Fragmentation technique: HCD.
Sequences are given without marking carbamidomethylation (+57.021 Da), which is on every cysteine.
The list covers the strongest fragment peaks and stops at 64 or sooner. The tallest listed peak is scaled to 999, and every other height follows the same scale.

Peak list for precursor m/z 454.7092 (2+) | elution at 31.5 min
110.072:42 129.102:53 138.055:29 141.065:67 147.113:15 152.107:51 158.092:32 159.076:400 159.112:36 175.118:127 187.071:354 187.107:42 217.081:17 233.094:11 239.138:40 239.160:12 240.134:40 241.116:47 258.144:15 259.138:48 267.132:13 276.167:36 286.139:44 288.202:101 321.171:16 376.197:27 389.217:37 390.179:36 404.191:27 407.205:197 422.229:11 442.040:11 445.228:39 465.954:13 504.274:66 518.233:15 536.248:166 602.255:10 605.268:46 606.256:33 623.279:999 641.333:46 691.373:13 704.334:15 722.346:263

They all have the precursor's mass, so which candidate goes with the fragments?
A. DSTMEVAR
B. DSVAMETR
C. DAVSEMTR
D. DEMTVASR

Option: C; peptide: DAVSEMTR.

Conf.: very strong, 99%
Labelled peaks: 623.279: y5, 159.076: a2, 187.071: b2, 722.346: y6, 407.205: y3, 536.248: y4, 175.118: y1, 259.138: y2-NH3, 605.268: y5-H2O, 286.139: b3, 187.107: int VS, 390.179: y3-NH3, 276.167: y2, 159.112: int VS-CO, 606.256: y5-NH3, 158.092: y1-NH3, 217.081: int SE, 704.334: y6-H2O, 258.144: a3, 518.233: y4-H2O, 233.094: int MT